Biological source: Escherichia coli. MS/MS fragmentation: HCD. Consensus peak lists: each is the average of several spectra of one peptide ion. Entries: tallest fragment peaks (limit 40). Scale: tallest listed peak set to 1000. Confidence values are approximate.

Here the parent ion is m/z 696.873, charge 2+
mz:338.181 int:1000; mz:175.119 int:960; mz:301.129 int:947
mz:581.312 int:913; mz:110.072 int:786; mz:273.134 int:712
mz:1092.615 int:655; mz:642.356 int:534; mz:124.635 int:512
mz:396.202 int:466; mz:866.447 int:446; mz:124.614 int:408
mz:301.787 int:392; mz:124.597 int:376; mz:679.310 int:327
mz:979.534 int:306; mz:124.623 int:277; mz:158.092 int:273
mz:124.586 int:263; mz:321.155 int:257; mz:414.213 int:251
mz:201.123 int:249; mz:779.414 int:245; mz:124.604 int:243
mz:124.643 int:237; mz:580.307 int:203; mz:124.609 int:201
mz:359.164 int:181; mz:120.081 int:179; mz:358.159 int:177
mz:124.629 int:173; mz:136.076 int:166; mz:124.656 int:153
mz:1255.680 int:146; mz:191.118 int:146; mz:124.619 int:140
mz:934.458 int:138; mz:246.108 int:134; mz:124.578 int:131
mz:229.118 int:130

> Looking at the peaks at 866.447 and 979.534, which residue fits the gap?
A difference of 113.087 is observed; it matches leucine or isoleucine (L/I), residue mass 113.084.

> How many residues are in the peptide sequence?
Its length is 12 residues.

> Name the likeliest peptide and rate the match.
HYLLSHPAIADR
Est. probability: 0.99

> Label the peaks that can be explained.
110.072 imm H | 136.076 imm Y | 158.092 y1-NH3 | 175.119 y1 | 201.123 int LS | 273.134 a2 | 301.129 b2 | 338.181 int LSH | 396.202 b3-H2O | 414.213 b3 | 642.356 y6 | 779.414 y7 | 866.447 y8 | 979.534 y9 | 1092.615 y10 | 1255.680 y11

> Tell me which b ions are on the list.
b2 and b3.

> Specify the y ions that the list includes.
y1, y6, y7, y8, y9, y10 and y11.

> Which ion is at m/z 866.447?
m/z 866.447 is labelled y8, which refers to the last 8 residues (SHPAIADR), charge 1+.

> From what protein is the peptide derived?
ATP-dependent RNA helicase RhlB (rhlB, P0A8J8), residues 69 to 80.